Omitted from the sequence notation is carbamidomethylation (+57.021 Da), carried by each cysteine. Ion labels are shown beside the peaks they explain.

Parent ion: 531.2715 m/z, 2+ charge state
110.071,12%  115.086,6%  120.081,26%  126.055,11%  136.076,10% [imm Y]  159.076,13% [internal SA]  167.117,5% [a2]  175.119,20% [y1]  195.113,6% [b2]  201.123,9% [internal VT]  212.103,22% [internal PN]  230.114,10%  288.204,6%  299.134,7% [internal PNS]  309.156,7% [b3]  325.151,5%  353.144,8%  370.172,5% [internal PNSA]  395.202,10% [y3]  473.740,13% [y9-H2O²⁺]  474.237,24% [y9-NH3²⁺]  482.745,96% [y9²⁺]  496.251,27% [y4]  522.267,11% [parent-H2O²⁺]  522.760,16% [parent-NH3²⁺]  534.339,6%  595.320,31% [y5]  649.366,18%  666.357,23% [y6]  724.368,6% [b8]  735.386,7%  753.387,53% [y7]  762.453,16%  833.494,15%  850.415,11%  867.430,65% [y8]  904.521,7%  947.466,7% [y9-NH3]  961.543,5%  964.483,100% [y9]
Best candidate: PPNSAVTGYR, 0.99
Modified residues: none
Chemical formula: C46H72N14O15
Calculated mass: 1060.5302 Da
Precursor error: -1.6 ppm
Intensity explained: 78%
Cleavages seen: 9 of 9
Source protein: Fibronectin (Fn1, P04937)
Protein's organism: Rattus norvegicus
Measured neutral mass: 1060.528 Da

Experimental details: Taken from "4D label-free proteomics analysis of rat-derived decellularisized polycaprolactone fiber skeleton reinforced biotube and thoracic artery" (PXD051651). Organism(s): Rattus norvegicus. Sample details: material: decellularized polycaprolactone fiber reinforced biotube. Proteins were proteolysed with trypsin. Instrument: Orbitrap Fusion, HCD.